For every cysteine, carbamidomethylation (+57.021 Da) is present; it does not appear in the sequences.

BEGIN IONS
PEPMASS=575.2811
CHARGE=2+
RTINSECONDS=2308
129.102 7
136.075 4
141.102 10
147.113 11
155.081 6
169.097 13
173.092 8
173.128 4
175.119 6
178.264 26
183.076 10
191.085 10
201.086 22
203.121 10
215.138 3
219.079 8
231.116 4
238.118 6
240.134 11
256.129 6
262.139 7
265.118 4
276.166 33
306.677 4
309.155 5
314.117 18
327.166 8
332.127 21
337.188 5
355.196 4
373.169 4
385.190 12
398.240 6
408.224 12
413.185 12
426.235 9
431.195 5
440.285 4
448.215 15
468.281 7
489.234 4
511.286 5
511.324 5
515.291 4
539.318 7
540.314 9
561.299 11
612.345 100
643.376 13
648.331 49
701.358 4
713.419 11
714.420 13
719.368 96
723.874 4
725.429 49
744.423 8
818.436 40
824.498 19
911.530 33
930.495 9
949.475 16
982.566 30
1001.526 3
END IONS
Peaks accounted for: 173.092: a2; 175.119: y1; 183.076: b2-H2O; 201.086: b2; 276.166: y2; 314.117: b3-H2O; 332.127: b3; 373.169: internal SLGD; 413.185: b4-H2O; 431.195: b4; 448.215: y4; 561.299: y5; 648.331: y6; 701.358: y7-H2O; 719.368: y7; 818.436: y8; 949.475: y9
Match: EAMVASLGDTR
Match probability: 0.99
Formula: C46H80N14O18S | Precursor error: -1.7 ppm | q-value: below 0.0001 | Protein match: Adenylate kinase isoenzyme 5 (AK5, A0A096N7X5) | Location: 446-456 | Order taken from the database: E1-A2, G8-D9
Looks chimeric with: APASVLPAATPR, charge 2, m/z 575.83; its peaks: 169.097: b2; 240.134: b3; 327.166: b4; 426.235: b5; 515.291: y5; 539.318: b6; 612.345: y6; 725.429: y7; 824.498: y8; 911.530: y9; 982.566: y10

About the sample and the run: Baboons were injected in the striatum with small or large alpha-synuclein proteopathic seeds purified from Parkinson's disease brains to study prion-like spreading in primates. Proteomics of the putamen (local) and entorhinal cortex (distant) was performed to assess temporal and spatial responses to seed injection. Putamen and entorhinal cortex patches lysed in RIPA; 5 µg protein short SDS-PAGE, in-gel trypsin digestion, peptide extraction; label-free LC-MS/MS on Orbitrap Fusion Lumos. Sample conditions: organism: Papio (baboon). The sample was digested using trypsin. The instrument was Orbitrap Fusion Lumos, and the fragmentation method was HCD.